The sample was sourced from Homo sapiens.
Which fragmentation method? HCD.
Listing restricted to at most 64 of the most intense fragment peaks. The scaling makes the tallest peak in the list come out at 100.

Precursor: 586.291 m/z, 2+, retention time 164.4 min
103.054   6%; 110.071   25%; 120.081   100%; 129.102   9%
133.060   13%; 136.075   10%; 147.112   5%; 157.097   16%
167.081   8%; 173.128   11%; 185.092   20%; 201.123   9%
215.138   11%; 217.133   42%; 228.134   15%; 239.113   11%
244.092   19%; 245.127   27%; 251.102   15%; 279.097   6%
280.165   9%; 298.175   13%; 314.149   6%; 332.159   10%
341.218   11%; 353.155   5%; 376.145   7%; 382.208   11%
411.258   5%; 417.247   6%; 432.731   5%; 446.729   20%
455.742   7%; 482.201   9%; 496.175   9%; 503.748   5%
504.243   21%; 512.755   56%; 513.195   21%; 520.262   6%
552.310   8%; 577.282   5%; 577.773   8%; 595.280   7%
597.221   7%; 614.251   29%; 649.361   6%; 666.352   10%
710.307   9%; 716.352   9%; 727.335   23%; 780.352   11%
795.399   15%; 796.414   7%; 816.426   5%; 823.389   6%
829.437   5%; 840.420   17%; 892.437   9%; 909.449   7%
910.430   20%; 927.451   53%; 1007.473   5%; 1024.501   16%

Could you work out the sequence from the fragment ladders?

A precursor at m/z 586.291 with charge 2+ means a neutral mass of 1170.567 Da.

y fragments, read from the C-terminus, starting with one water and one proton (19.018):
y1 133.060: +114.042 = N
y3 376.145: +243.085 = maybe D + Q, or E + N, or G + W; order not shown
y5 614.251: +238.106 = maybe H + T; order not shown
y6 727.335: +113.084 = L/I
y7 840.420: +113.085 = L/I
y8 927.451: +87.031 = S
y9 1024.501: +97.050 = P
Mass difference, last y ion to MH+: 147.07 = F

b ladder, starting at 1.007 for a proton, read from the N-terminus:
b2 245.127: +244.120 = maybe F + P, or L/I + M; order not shown
b3 332.159: +87.032 = S

So far the sequence reads FPSLL[238.106][243.085]N, with masses in place of the unread parts. Mass does not tell L from I, so L stands for either.

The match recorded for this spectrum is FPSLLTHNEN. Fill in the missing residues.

The gap of 238.106 is TH, calculated 238.107.
The gap of 243.085 is NE, calculated 243.086.
Peptide mass: 1170.567 Da (calculated).

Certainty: firm, 99%
Fragment ions:
- immonium F, 120.081
- y9 2+, 512.755
- y8, 927.451
- a2, 217.133
- y5, 614.251
- b2, 245.127
- immonium H, 110.071
- y6, 727.335
- y9-NH3 2+, 504.243
- int(PS), 185.092
- y8-NH3, 910.430
- y2-H2O, 244.092
- y7, 840.420
- y9, 1024.501
- int(PS-CO), 157.097
- int(PSL), 298.175
- y1, 133.060
- int(LT), 215.138
- int(SL-CO), 173.128
- int(TH), 239.113
- b3, 332.159
- y4-NH3, 496.175
- int(SL), 201.123
- int(PSL-H2O), 280.165
- y6-NH3, 710.307
- int(THNE), 482.201
- int(PS-H2O), 167.081
- precursor-NH3 2+, 577.773
- b8 2+, 455.742
- y5-NH3, 597.221
- y3, 376.145
- int(PSLLTH), 649.361
- y7-NH3, 823.389
- b3-H2O, 314.149
- b9 2+, 520.262
- y9-H2O 2+, 503.748
- y9-NH3, 1007.473
- int(PSLL), 411.258
- int(THN), 353.155
- precursor-H2O 2+, 577.282